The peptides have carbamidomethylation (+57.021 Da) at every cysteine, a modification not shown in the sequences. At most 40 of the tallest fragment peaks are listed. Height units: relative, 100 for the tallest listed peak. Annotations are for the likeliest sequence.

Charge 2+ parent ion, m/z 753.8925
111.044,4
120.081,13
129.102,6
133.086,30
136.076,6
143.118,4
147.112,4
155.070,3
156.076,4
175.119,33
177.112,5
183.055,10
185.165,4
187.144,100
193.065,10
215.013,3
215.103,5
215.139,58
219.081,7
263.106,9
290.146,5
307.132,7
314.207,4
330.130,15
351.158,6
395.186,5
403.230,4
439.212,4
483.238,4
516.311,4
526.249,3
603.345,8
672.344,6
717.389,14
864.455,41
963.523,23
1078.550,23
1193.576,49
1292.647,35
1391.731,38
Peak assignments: F immonium 120.08, y1 175.12, a2 187.14, internal-VD 215.10, b2 215.14, y2 290.15, b3 314.21, internal-VDD 330.13, y3 403.23, y4 516.31, b5-H2O 526.25, y5 603.35, y6 717.39, y7 864.46, y8 963.52, y9 1078.55, y10 1193.58, y11 1292.65
Best match: TLVDDVFNSLLDR [secure]
Mods: none | Molecular formula: C66H107N17O23 | Calculated monoisotopic mass: 1505.7726 Da | Matched intensity: 71% | Bond coverage: 11 of 12 | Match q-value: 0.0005 | Residues the ladder does not order: T1-L2

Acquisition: Species listed for the study: Spodoptera frugiperda and Trichoplusia ni. Proteolysis: trypsin. Fragment peaks have been charge-reduced to 1+ wherever their charge could be determined.